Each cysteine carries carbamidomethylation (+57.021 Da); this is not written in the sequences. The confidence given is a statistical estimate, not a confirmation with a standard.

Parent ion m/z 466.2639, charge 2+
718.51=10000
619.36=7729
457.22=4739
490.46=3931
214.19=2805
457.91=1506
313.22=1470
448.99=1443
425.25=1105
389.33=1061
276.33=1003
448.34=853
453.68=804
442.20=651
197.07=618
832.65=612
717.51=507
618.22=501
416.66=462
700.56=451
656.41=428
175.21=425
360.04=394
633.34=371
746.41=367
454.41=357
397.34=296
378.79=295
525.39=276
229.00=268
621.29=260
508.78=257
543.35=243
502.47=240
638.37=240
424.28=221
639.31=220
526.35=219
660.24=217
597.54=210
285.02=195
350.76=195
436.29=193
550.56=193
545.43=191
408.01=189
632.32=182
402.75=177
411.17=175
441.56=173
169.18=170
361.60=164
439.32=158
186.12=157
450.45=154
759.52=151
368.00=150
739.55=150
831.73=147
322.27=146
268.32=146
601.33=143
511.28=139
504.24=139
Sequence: VNVQ[Deamidated]TLTR
ID confidence: near certain
Modifications: deamidation on Q4
Formula: C39H70N12O14
Explained intensity: 73%
Backbone bonds with an ion: 7 of 7
Observed mass: 930.513 Da
Order not shown by the fragments: none
Fragment ions:
718.51=10000 (y6)
619.36=7729 (y5)
457.22=4739 (parent-H2O 2+)
490.46=3931 (y4)
214.19=2805 (b2)
457.91=1506 (?)
313.22=1470 (b3)
448.99=1443 (?)
425.25=1105 (b4-NH3)
389.33=1061 (y3)
276.33=1003 (y2)
448.34=853 (?)
453.68=804 (?)
442.20=651 (b4)
197.07=618 (b2-NH3)
832.65=612 (y7)
717.51=507 (?)
618.22=501 (?)
416.66=462 (?)
700.56=451 (y6-H2O)
656.41=428 (b6)
175.21=425 (y1)
360.04=394 (?)
633.34=371 (?)
746.41=367 (?)
454.41=357 (?)
397.34=296 (?)
378.79=295 (?)
525.39=276 (b5-H2O)
229.00=268 (?)
621.29=260 (?)
508.78=257 (?)
543.35=243 (b5)
502.47=240 (?)
638.37=240 (b6-H2O)
424.28=221 (b4-H2O)
639.31=220 (?)
526.35=219 (?)
660.24=217 (?)
597.54=210 (?)
285.02=195 (?)
350.76=195 (?)
436.29=193 (?)
550.56=193 (?)
545.43=191 (?)
408.01=189 (?)
632.32=182 (?)
402.75=177 (?)
411.17=175 (?)
441.56=173 (?)
169.18=170 (?)
361.60=164 (?)
439.32=158 (?)
186.12=157 (?)
450.45=154 (?)
759.52=151 (?)
368.00=150 (?)
739.55=150 (?)
831.73=147 (?)
322.27=146 (?)
268.32=146 (?)
601.33=143 (?)
511.28=139 (?)
504.24=139 (?)

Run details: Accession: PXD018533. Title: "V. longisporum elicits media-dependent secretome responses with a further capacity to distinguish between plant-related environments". In terms of species, the sample is from Verticillium longisporum. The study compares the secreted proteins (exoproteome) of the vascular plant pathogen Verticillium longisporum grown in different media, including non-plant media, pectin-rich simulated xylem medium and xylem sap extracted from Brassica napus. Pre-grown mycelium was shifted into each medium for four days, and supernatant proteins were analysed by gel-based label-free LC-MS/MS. Sample details: strain: Vl43; material: culture supernatant (exoproteome); medium: simulated xylem medium; time: 4 days in test medium after 4 days pre-culture. Proteolysis was carried out with trypsin. The fragmentation method was CID, and the measurements were made on LTQ Orbitrap Velos. Expect fragment mass errors of up to 0.5 m/z.